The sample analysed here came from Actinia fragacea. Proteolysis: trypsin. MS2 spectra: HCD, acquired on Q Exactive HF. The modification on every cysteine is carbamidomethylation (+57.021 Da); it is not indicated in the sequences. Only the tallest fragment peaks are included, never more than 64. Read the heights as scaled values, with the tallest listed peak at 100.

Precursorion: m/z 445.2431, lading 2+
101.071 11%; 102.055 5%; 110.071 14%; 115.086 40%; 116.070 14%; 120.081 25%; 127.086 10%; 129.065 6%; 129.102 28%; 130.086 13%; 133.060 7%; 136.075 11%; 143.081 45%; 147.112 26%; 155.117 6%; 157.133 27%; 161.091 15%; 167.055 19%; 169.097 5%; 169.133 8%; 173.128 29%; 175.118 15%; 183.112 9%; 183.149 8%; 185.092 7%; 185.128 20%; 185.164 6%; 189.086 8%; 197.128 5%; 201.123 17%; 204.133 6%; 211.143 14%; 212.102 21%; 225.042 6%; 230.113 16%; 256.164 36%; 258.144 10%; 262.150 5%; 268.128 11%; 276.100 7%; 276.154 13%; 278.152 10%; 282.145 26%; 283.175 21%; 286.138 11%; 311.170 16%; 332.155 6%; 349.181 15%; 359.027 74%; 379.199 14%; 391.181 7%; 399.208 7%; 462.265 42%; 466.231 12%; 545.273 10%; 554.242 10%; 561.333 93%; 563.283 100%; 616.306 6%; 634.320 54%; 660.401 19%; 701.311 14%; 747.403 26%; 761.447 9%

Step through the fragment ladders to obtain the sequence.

A neutral mass of 888.472 Da follows from the precursor at m/z 445.2431 with charge 2+.

From the C-terminus, the y series, with water plus one proton (19.018) as its origin:
y1 147.112: +128.094 = K
y2 278.152: +131.040 = M
y3 379.199: +101.047 = T
y4 466.231: +87.032 = S
y5 563.283: +97.052 = P
y6 634.320: +71.037 = A
y7 747.403: +113.083 = L/I
What is left from the last y ion to MH+: 142.08 = possibly A + A

From a start of one proton (1.007), the b ions read from the N-terminal end:
b2 143.081: +142.074 = possibly A + A
b3 256.164: +113.083 = L/I

Combined: [142.074]LAPSTMK. These steps give only the mass of each gap. Each L may be isoleucine.

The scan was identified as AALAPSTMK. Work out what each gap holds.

AA accounts for the 142.074 gap (calc. 142.074).
Its calculated mass is 888.474 Da, and the precursor gives 888.472.

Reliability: high, 99%
Identified fragments: 147.112 [y1], 278.152 [y2], 379.199 [y3], 466.231 [y4], 563.283 [y5], 282.145 [y5++], 634.320 [y6], 747.403 [y7], 143.081 [b2], 256.164 [b3], 129.102 [y1-H2O], 130.086 [y1-NH3], 545.273 [y5-H2O], 616.306 [y6-H2O], 115.086 [a2], 268.128 [int. PST-H2O], 286.138 [int. PST]